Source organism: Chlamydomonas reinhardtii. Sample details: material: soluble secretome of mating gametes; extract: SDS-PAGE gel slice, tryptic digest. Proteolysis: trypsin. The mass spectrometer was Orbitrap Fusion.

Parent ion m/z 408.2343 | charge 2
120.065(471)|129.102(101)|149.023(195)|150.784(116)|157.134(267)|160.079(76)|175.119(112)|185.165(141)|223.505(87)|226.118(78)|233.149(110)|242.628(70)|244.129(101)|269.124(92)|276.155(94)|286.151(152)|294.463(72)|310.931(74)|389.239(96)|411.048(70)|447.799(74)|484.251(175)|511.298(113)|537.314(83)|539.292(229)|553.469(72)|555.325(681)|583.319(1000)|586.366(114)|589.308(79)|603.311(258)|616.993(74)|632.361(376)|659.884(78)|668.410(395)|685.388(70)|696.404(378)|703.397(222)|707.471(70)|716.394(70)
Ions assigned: 120.065 = y1; 233.149 = y2; 242.628 = b4 2+; 269.124 = b2-NH3; 286.151 = b2; 484.251 = b4; 555.325 = a5; 583.319 = b5; 668.410 = y6-H2O; 696.404 = b6
Rank 1: ERPTVIT [95%]
Modifications: none | Monoisotopic mass: 814.4549 Da | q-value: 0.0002 | Observed mass: 814.454 Da